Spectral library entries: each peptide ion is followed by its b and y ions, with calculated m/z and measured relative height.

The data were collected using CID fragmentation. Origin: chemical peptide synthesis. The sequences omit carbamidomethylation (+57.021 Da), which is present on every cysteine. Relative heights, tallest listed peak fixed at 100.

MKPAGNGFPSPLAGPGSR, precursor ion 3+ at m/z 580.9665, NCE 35
(175.119,2) (y1)
(179.101,1) (b3(2+))
(208.616,2) (y4(2+))
(214.620,1) (b4(2+))
(243.131,2) (b5(2+))
(260.143,4) (b2)
(262.151,2) (y2)
(300.152,2) (b6(2+))
(319.172,2) (y3)
(328.663,2) (b7(2+))
(329.188,2) (y7(2+))
(357.195,4) (b3)
(377.714,64) (y8(2+))
(402.197,11) (b8(2+))
(416.225,21) (y4)
(421.230,4) (y9(2+))
(428.233,6) (b4)
(469.756,48) (y10(2+))
(473.247,48) (y5)
(485.254,9) (b5)
(494.239,29) (b10(2+))
(542.766,12) (b11(2+))
(543.291,15) (y11(2+))
(544.284,46) (y6)
(571.801,100) (y12(2+))
(634.826,36) (b13(2+))
(656.318,11) (b7)
(657.333,15) (y14(2+))
(657.368,15) (y7)
(663.337,16) (b14(2+))
(740.374,40) (b16(2+))
(741.378,47) (y16(2+))
(754.421,39) (y8)
(783.890,17) (b17(2+))
(803.387,32) (b8)
(805.426,9) (y17(2+))
(841.453,9) (y9)
(900.440,3) (b9)
(938.505,18) (y10)
(987.472,20) (b10)
(1085.574,1) (y11)
(1142.595,1) (y12)
(1197.609,1) (b12)
(1313.660,1) (y14)
(1325.667,1) (b14)

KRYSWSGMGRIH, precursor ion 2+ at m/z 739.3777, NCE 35
(269.161,5) (y2)
(285.203,11) (b2)
(379.192,1) (y7(2+))
(425.262,3) (y3)
(433.219,1) (b7(2+))
(448.267,5) (b3)
(472.232,3) (y8(2+))
(482.283,7) (y4)
(498.740,8) (b8(2+))
(527.250,2) (b9(2+))
(535.299,6) (b4)
(597.280,14) (y10(2+))
(605.301,100) (b10(2+))
(613.324,5) (y5)
(661.843,55) (b11(2+))
(675.330,44) (y11(2+))
(721.378,57) (b5)
(757.377,13) (y7)
(808.410,5) (b6)
(865.432,4) (b7)
(943.457,13) (y8)
(996.472,7) (b8)
(1030.489,19) (y9)
(1053.493,7) (b9)
(1193.552,47) (y10)
(1209.595,5) (b10)
(1322.679,18) (b11)
(1349.653,2) (y11)

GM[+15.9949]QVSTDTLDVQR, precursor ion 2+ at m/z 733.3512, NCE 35
(205.064,1) (b2)
(303.178,11) (y2)
(333.123,14) (b3)
(366.206,1) (y6(2+))
(402.246,18) (y3)
(432.191,29) (b4)
(474.243,2) (y8(2+))
(517.273,40) (y4)
(519.223,8) (b5)
(567.293,2) (y10(2+))
(620.271,8) (b6)
(630.357,15) (y5)
(631.323,24) (y11(2+))
(704.840,43) (y12(2+))
(735.298,1) (b7)
(836.345,4) (b8)
(846.432,22) (y7)
(947.479,24) (y8)
(949.430,20) (b9)
(1034.511,100) (y9)
(1064.456,12) (b10)
(1133.580,17) (y10)
(1163.525,11) (b11)
(1261.638,7) (y11)
(1291.583,9) (b12)
(1408.674,1) (y12)

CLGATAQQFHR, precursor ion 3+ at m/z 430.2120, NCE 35
(175.119,5) (y1)
(230.127,1) (y3(2+))
(274.122,9) (b2)
(294.156,1) (y4(2+))
(312.178,4) (y2)
(331.143,6) (b3)
(358.185,5) (y5(2+))
(393.704,11) (y6(2+))
(402.181,6) (b4)
(444.228,17) (y7(2+))
(459.246,10) (y3)
(479.746,13) (y8(2+))
(503.228,4) (b5)
(508.257,100) (y9(2+))
(564.799,10) (y10(2+))
(574.265,3) (b6)
(587.305,14) (y4)
(702.324,1) (b7)
(715.363,2) (y5)
(786.401,1) (y6)
(830.383,1) (b8)
(887.448,1) (y7)
(977.451,1) (b9)

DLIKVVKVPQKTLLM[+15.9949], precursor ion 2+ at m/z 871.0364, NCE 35
(279.137,2) (y2)
(342.202,6) (b3)
(392.221,1) (y3)
(448.302,1) (b8(2+))
(470.297,4) (b4)
(473.276,1) (y8(2+))
(493.269,3) (y4)
(496.829,1) (b9(2+))
(537.323,1) (y9(2+))
(560.858,1) (b10(2+))
(569.366,21) (b5)
(586.857,1) (y10(2+))
(621.364,4) (y5)
(624.906,3) (b11(2+))
(636.391,1) (y11(2+))
(668.434,25) (b6)
(675.429,5) (b12(2+))
(700.439,12) (y12(2+))
(731.971,33) (b13(2+))
(749.423,2) (y6)
(756.981,5) (y13(2+))
(788.513,100) (b14(2+))
(796.529,66) (b7)
(813.523,20) (y14(2+))
(846.475,74) (y7)
(895.598,53) (b8)
(945.544,24) (y8)
(992.650,1) (b9)
(1073.639,20) (y9)
(1120.709,3) (b10)
(1172.707,20) (y10)
(1248.804,5) (b11)
(1271.776,10) (y11)
(1349.851,2) (b12)
(1399.870,2) (y12)
(1462.936,5) (b13)
(1512.955,1) (y13)
(1576.020,1) (b14)

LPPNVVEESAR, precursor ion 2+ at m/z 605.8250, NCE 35
(175.119,1) (y1)
(211.144,7) (b2)
(246.156,1) (y2)
(296.140,1) (y5(2+))
(308.197,1) (b3)
(333.188,2) (y3)
(345.674,1) (y6(2+))
(395.209,1) (y7(2+))
(422.240,1) (b4)
(452.230,1) (y8(2+))
(462.231,4) (y4)
(500.757,30) (y9(2+))
(521.308,8) (b5)
(549.283,100) (y10(2+))
(591.273,5) (y5)
(620.377,2) (b6)
(690.342,14) (y6)
(749.419,2) (b7)
(789.410,4) (y7)
(878.462,1) (b8)
(903.453,2) (y8)
(965.494,1) (b9)
(1000.506,63) (y9)
(1036.531,1) (b10)
(1097.559,1) (y10)

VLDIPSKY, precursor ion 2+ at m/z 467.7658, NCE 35
(182.081,5) (y1)
(213.160,31) (b2)
(304.176,1) (y5(2+))
(310.176,1) (y2)
(328.187,28) (b3)
(361.690,1) (y6(2+))
(377.229,1) (b7(2+))
(397.208,2) (y3)
(418.232,1) (y7(2+))
(441.271,43) (b4)
(494.261,90) (y4)
(538.324,1) (b5)
(607.345,14) (y5)
(625.356,1) (b6)
(722.372,100) (y6)
(753.451,9) (b7)
(835.456,4) (y7)

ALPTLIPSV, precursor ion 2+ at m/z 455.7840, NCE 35
(185.128,9) (b2)
(205.118,2) (y2)
(282.181,1) (b3)
(302.171,77) (y3)
(383.229,4) (b4)
(415.255,41) (y4)
(496.313,45) (b5)
(528.339,1) (y5)
(609.397,100) (b6)
(629.387,1) (y6)
(706.450,2) (b7)
(726.440,17) (y7)
(793.482,6) (b8)